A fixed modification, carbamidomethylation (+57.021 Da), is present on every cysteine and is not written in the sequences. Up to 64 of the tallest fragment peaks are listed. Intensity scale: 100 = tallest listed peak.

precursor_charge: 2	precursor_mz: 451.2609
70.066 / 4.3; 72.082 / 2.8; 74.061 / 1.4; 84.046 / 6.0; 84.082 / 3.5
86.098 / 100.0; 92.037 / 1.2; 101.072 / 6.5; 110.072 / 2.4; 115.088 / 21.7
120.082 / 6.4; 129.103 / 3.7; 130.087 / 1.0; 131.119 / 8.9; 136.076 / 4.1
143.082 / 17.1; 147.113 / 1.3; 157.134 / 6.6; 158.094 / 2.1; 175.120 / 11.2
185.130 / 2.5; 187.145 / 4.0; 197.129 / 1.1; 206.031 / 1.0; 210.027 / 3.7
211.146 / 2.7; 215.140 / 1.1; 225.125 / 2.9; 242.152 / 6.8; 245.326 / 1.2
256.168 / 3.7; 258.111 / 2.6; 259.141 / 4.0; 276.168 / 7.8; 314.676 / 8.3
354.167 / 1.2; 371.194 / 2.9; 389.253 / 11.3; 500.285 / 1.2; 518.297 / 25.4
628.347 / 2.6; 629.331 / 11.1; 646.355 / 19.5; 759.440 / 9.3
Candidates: {"AALQELTR": 0.99}
Bond coverage: 6 of 7; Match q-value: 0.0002; Species: Homo sapiens; Neutral mass: 900.507 Da
Matched peaks:
70.066 / 4.3 = ?; 72.082 / 2.8 = ?; 74.061 / 1.4 = imm T; 84.046 / 6.0 = imm E-H2O; 84.082 / 3.5 = ?
86.098 / 100.0 = imm L/I; 92.037 / 1.2 = ?; 101.072 / 6.5 = imm Q; 110.072 / 2.4 = ?; 115.088 / 21.7 = a2
120.082 / 6.4 = ?; 129.103 / 3.7 = ?; 130.087 / 1.0 = ?; 131.119 / 8.9 = ?; 136.076 / 4.1 = ?
143.082 / 17.1 = b2; 147.113 / 1.3 = ?; 157.134 / 6.6 = AL-CO internal; 158.094 / 2.1 = y1-NH3; 175.120 / 11.2 = y1
185.130 / 2.5 = AL internal; 187.145 / 4.0 = LT-CO internal; 197.129 / 1.1 = LT-H2O internal; 206.031 / 1.0 = ?; 210.027 / 3.7 = ?
211.146 / 2.7 = ?; 215.140 / 1.1 = LT internal; 225.125 / 2.9 = ?; 242.152 / 6.8 = LQ internal; 245.326 / 1.2 = ?
256.168 / 3.7 = b3; 258.111 / 2.6 = QE internal; 259.141 / 4.0 = y2-NH3; 276.168 / 7.8 = y2; 314.676 / 8.3 = y5-H2O++
354.167 / 1.2 = ?; 371.194 / 2.9 = LQE internal; 389.253 / 11.3 = y3; 500.285 / 1.2 = y4-H2O; 518.297 / 25.4 = y4
628.347 / 2.6 = y5-H2O; 629.331 / 11.1 = y5-NH3; 646.355 / 19.5 = y5; 759.440 / 9.3 = y6

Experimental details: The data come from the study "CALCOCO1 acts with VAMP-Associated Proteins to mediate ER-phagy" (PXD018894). The sample analysed here came from Homo sapiens. Recorded for this sample: strain: Flp-In T-REx HEK293; material: cell lysate; genotype: stable expression of EGFP-CALCOCO1; treatment: bait: EGFP-CALCOCO1; extract: GFP immunoprecipitate. For digestion, trypsin was used. Instrument: Q Exactive (fragmentation by HCD).